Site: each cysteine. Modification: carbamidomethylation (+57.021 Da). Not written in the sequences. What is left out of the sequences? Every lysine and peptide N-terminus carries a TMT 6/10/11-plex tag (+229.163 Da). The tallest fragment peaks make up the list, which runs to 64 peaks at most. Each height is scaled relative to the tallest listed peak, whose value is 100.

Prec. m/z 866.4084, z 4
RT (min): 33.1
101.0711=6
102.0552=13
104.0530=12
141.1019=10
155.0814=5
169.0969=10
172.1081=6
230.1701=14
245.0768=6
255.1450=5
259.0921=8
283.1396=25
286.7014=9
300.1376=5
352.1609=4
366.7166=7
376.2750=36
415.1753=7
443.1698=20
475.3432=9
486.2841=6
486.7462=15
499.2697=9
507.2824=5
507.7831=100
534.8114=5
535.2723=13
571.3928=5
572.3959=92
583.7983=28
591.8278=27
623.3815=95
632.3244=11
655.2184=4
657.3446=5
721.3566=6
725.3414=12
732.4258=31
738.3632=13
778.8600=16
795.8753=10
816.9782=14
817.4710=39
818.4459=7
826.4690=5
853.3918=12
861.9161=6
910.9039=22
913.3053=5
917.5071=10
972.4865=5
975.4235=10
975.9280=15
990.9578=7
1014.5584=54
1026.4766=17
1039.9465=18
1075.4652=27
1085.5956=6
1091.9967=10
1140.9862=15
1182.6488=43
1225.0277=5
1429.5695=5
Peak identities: immonium Q (101.07), immonium E (102.06), immonium M (104.05), int. PA-CO (141.10), int. PG (155.08), int. PA (169.10), intact tag (230.17), int. DE (245.08), int. EE (259.09), int. PGQ (283.14), y3^2 (286.70), int. AMP (300.14), y4^2 (366.72), y1 (376.28), int. PGQC (443.17), y2 (475.34), b8-H3PO4^2 (486.28), b7^2 (486.75), y7-NH3^2 (499.27), y7^2 (507.78), b9-H3PO4^2 (534.81), b8^2 (535.27), y3 (572.40), b9^2 (583.80), y9^2 (591.83), b4-H3PO4 (623.38), b10^2 (632.32), int. PPDDDD (655.22), y10^2 (657.34), b4 (721.36), y4 (732.43), b12^2 (738.36), b13^2 (795.88), b14^2 (853.39), b15^2 (910.90), y6 (917.51), b7 (972.49), b16^2 (975.42), b16^2+i (975.93), b17-H3PO4^2 (990.96), y7 (1014.56), b18-H3PO4^2 (1026.48), b17^2 (1039.95), b18^2 (1075.47), y8 (1085.60), b19-H3PO4^2 (1092.00), b19^2 (1140.99), y9 (1182.65), b21^2 (1225.03)
Best hit: GPRT(+79.97)PPGPPPPDDDDEEAMPAPGQCPVK
Reliability: 99%
Modified residues: phosphorylation on T4
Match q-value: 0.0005
Protein: Protein virilizer homolog isoform X1 (virma, A0A8M2B4B7)
Protein positions: 178-205
Stretches of unproven order: G1-T4, P5-G7, P11-D12, G23-Q24

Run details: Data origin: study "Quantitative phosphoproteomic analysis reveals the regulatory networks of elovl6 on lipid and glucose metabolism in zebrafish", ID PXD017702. Taxon: Danio rerio. Experimental condition: material: liver; extract: IMAC phosphopeptide enrichment; tmt mix: wild type and elovl6 knockout livers. The sample was digested using trypsin. Acquired on Q Exactive Plus with HCD.